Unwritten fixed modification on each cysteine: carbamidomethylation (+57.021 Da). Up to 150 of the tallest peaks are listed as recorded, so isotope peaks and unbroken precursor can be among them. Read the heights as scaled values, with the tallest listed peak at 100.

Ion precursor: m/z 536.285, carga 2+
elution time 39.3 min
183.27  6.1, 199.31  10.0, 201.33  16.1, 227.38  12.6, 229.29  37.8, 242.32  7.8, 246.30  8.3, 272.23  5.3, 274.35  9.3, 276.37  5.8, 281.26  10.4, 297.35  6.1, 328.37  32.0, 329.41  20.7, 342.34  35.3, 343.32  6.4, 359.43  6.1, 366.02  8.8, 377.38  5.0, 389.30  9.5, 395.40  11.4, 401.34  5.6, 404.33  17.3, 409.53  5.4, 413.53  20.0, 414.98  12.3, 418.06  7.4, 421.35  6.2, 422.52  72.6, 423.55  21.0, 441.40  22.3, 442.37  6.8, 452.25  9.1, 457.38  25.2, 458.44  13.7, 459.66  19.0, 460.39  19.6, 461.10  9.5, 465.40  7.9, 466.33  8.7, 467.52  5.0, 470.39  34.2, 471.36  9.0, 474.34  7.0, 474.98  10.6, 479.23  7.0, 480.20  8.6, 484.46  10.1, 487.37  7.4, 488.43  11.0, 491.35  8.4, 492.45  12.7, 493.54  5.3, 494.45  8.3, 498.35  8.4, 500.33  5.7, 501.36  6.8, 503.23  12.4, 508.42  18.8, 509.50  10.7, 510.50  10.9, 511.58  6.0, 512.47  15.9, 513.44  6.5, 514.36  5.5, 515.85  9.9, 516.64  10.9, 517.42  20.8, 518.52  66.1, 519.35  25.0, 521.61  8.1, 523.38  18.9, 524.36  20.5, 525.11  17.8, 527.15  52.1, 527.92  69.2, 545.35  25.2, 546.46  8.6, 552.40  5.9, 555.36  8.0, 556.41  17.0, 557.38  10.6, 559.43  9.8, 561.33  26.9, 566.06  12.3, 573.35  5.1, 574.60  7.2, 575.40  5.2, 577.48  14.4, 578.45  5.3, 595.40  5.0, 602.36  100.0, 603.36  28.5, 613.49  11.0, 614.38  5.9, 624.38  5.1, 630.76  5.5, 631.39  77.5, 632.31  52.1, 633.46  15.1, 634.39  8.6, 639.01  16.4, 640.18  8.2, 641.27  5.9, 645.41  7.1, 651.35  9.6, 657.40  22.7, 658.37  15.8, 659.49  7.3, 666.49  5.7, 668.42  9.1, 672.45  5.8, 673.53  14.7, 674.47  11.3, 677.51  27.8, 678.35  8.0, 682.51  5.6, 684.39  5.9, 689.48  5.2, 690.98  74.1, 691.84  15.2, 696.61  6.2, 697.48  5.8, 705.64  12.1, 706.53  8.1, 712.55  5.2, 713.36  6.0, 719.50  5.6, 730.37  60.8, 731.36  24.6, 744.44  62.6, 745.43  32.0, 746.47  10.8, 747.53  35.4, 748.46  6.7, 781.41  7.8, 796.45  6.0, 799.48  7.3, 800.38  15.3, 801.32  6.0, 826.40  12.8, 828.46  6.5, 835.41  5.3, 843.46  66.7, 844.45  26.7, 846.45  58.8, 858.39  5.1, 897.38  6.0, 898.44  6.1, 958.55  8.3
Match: DLLQGPAMAR (0.99)
Modified residues: none
Formula: C45H78N14O14S
Calculated monoisotopic mass: 1070.5543 Da
Explained intensity: 25%
Cleavages seen: 8 of 9
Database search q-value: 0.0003
Source protein: U-box domain-containing protein (CHLRE_17g743847v5, A0A2K3CRZ3)
Protein positions: 103-112
Organism: Chlamydomonas reinhardtii
Precursor neutral mass: 1070.555 Da
Stretches of unproven order: D1-L2
Interpreted peaks: b2 229.29 | y2 246.30 | b3 342.34 | y3 377.38 | y8²⁺ 422.52 | b4-H2O 452.25 | b4 470.39 | b4 iso1 471.36 | y5 545.35 | y5 iso1 546.46 | y6 602.36 | y6 iso1 603.36 | b6 624.38 | b7-H2O 677.51 | y7-NH3 713.36 | y7 730.37 | y7 iso1 731.36 | b8 826.40 | y8 843.46 | y8 iso1 844.45 | b9 897.38

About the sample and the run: Source species: Chlamydomonas reinhardtii. Native lysis (liquid N2 grinding, freeze-thaw, NP40 buffer, sonication) or CelLytic PN nuclear extraction; SEC (BioSep-SEC-s4000) or mixed-bed ion exchange (PolyWAX-PolyWAX-PolyCAT); trypsin digestion (SP3 or in solution); C18 desalting; 75 min topspeed CID LC-MS/MS on Orbitrap Fusion or Fusion Lumos. Sample conditions: run type: fraction series; material: whole cells; fraction: 50. Digestion protease: trypsin. Dissociation method: CID. Low-resolution MS/MS; allow 0.5 m/z on fragment masses.